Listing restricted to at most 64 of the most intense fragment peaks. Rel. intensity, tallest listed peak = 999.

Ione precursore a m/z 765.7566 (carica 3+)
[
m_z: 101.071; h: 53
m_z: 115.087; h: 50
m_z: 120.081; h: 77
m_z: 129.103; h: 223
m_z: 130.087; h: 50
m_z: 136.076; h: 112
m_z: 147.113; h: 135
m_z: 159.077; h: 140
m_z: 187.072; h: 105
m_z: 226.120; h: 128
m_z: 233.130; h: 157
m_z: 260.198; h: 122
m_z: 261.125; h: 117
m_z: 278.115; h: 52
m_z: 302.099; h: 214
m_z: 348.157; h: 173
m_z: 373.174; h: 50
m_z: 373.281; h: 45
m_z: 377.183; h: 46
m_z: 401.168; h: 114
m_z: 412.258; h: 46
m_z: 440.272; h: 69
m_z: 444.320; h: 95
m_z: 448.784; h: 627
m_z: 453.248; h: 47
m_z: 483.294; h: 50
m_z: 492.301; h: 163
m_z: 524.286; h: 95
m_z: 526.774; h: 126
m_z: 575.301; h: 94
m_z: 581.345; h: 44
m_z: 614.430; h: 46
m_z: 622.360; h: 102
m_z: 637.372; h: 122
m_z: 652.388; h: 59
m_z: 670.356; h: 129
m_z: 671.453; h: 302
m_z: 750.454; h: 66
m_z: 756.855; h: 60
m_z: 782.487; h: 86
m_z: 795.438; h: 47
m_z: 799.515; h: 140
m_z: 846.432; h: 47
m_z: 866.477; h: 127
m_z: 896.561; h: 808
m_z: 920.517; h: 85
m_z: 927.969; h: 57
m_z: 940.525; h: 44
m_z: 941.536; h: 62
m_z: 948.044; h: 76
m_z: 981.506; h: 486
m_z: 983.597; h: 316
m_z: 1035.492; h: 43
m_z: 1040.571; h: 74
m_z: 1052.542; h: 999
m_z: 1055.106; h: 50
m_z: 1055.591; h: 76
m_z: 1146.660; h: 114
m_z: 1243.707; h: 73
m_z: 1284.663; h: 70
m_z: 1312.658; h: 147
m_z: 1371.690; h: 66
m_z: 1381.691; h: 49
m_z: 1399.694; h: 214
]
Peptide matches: {"DADVIRPVDAPYSPQGGIAILK": 0.99}
Modified residues: none | Formula: C103H167N27O32 | Theoretical neutral mass: 2294.2270 Da | Matched intensity: 86% | Bond coverage: 17 of 21 | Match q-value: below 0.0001 | Organism: Nitratidesulfovibrio vulgaris | Measured neutral mass: 2294.248 Da | Order not shown by the fragments: D1-A2, I5-R6, P7-V8, G17-I18
Explained peaks:
Q immonium 101.07
y1-H2O 129.10
y1-NH3 130.09
Y immonium 136.08
y1 147.11
a2 159.08
b2 187.07
int(PQ) 226.12
int(PY-CO) 233.13
y2 260.20
int(PY) 261.13
b3 302.10
int(PYS) 348.16
a4 373.17
y3 373.28
b4 401.17
y9-NH3(2+) 440.27
y4 444.32
y9(2+) 448.78
int(PQGGI) 453.25
y10-H2O(2+) 483.29
y10(2+) 492.30
int(PQGGIA) 524.29
b10(2+) 526.77
b11(2+) 575.30
y6 614.43
y12(2+) 622.36
b6 670.36
y7 671.45
y8-NH3 782.49
y8 799.52
b8 866.48
y9 896.56
y18(2+) 948.04
b9 981.51
y10 983.60
b10 1052.54
y11 1146.66
y12 1243.71
a12 1284.66
b12 1312.66
a13 1371.69
b13-H2O 1381.69
b13 1399.69

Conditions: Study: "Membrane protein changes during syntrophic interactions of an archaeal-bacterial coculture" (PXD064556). Species in the dataset: Nitratidesulfovibrio vulgaris str. Hildenborough and Methanococcus maripaludis S2. Sample conditions: material: whole cells; medium: CCMA medium, anaerobic, 37 °C; time: stationary phase. Protease used: trypsin. Setup: Orbitrap Exploris 480, HCD.